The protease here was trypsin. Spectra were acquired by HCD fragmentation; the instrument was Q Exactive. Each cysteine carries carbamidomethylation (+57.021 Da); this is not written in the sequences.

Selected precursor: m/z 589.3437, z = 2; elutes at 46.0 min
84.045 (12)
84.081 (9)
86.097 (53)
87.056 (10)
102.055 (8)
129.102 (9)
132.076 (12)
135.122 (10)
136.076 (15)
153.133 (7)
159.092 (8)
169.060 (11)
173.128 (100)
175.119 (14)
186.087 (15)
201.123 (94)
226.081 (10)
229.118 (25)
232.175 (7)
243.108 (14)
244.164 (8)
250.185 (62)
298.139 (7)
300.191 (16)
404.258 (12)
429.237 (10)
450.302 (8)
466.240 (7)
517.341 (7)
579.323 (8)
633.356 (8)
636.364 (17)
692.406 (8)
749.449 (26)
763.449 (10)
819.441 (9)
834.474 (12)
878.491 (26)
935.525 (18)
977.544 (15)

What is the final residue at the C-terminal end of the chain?
The residue is lysine (K).

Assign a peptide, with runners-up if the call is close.
SLVEIADTVPK(+6), probability 0.99

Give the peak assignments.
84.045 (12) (immonium E-H2O)
84.081 (9) (n/a)
86.097 (53) (immonium L/I)
87.056 (10) (n/a)
102.055 (8) (immonium E)
129.102 (9) (n/a)
132.076 (12) (n/a)
135.122 (10) (y1-H2O)
136.076 (15) (n/a)
153.133 (7) (y1)
159.092 (8) (n/a)
169.060 (11) (n/a)
173.128 (100) (a2)
175.119 (14) (n/a)
186.087 (15) (n/a)
201.123 (94) (b2)
226.081 (10) (n/a)
229.118 (25) (internal VE)
232.175 (7) (y2-H2O)
243.108 (14) (n/a)
244.164 (8) (n/a)
250.185 (62) (y2)
298.139 (7) (n/a)
300.191 (16) (b3)
404.258 (12) (n/a)
429.237 (10) (b4)
450.302 (8) (y4)
466.240 (7) (n/a)
517.341 (7) (n/a)
579.323 (8) (n/a)
633.356 (8) (n/a)
636.364 (17) (y6)
692.406 (8) (n/a)
749.449 (26) (y7)
763.449 (10) (n/a)
819.441 (9) (n/a)
834.474 (12) (n/a)
878.491 (26) (y8)
935.525 (18) (n/a)
977.544 (15) (n/a)

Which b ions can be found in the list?
b2, b3 and b4.

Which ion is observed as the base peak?
For m/z 173.128, the assignment is a2: the first 2 residues (SL), charge 1+, minus CO.

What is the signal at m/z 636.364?
For m/z 636.364, the assignment is y6: the last 6 residues (ADTVPK), charge 1+.

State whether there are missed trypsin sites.
None.